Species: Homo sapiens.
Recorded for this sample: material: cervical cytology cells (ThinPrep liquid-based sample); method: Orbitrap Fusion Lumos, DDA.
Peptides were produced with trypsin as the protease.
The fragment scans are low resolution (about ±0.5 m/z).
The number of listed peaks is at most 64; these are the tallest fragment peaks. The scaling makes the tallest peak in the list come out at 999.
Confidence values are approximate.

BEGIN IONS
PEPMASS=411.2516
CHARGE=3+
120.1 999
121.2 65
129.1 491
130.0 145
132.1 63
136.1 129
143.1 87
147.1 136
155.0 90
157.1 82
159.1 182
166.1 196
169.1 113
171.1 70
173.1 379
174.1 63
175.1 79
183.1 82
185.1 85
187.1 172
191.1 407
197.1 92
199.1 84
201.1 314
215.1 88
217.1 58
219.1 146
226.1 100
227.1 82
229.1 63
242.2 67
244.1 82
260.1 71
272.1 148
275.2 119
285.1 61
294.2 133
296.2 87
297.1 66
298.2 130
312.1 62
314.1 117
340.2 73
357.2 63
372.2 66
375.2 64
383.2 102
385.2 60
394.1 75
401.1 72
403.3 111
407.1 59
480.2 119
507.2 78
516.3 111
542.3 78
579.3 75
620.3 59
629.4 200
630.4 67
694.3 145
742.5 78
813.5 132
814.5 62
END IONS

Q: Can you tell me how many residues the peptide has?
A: Number of residues: 12.

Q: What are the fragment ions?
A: 120.1 = imm F | 129.1 = y1-H2O | 147.1 = y1 | 191.1 = a2 | 201.1 = b2-H2O or y2-NH3 | 219.1 = b2 | 272.1 = b3-H2O or y8+++ | 275.2 = y3 | 385.2 = y4-H2O | 401.1 = b4-H2O | 403.3 = y4 | 507.2 = y10++ | 516.3 = y5 | 629.4 = y6 | 630.4 = y6 13C | 742.5 = y7 | 813.5 = y8 | 814.5 = y8 13C

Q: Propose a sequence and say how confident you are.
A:
1. AFAEALLLKGAK	0.99